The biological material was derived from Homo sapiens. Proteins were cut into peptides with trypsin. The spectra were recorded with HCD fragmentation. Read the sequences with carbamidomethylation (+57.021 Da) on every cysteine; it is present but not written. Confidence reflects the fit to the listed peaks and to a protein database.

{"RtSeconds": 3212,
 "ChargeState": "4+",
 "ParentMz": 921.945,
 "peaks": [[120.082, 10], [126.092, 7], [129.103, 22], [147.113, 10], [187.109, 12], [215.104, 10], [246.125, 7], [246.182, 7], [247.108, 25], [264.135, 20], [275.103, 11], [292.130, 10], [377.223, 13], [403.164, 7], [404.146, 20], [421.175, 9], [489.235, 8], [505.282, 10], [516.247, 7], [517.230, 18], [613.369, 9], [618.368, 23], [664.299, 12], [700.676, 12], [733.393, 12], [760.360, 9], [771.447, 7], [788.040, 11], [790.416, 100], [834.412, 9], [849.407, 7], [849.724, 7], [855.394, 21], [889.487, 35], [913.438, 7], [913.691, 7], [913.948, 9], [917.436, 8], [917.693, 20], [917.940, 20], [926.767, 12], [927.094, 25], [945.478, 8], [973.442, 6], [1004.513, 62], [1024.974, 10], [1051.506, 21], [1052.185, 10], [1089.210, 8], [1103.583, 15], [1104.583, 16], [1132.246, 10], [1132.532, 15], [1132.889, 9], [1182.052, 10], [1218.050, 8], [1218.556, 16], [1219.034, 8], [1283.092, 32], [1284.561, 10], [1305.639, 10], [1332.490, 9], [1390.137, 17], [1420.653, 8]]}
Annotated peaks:
m/z 147.113: y1 +K
m/z 246.182: y2 +V
m/z 377.223: y3 +M
m/z 505.282: y4 +Q
m/z 618.368: y5 +L
m/z 733.393: y6 +D
m/z 790.416: y7 +G
m/z 889.487: y8 +V
m/z 1004.513: y9 +D
m/z 1103.583: y10 +V
m/z 1305.639: y12 +SD
m/z 1218.050: y22++
m/z 292.130: b2 +QY
m/z 421.175: b3 +E
m/z 129.103: y1-H2O
m/z 275.103: b2-NH3
m/z 403.164: b3-H2O
m/z 404.146: b3-NH3
m/z 516.247: b4-H2O
m/z 517.230: b4-NH3
m/z 664.299: b5-NH3
m/z 834.412: b6-NH3
m/z 1104.583: b9-H2O
m/z 1182.052: b20-NH3++
m/z 1390.137: b24-NH3++
m/z 264.135: a2
m/z 917.436: precursor-H2O++++
m/z 917.693: precursor-NH3++++
m/z 187.109: DV-CO internal
m/z 215.104: DV internal
m/z 120.082: Imm-F
m/z 126.092: Imm-K(ac)-NH3
m/z 917.940: precursor-NH3++++ M+1
m/z 1218.556: y22++ M+1
ID: QYEIFK[+42.0106]GTLKPDSTHSNEFDSDVDVGDLQMVK (80%); or QYEIFKGTLK[+42.0106]PDSTHSNEFDSDVDVGDLQMVK (10%)
Too few site-determining ions to place the modification firmly.
Protein: Pancreatic triacylglycerol lipase (PNLIP, P16233)
Protein positions: 385-416
Neutral mass: 3683.751 Da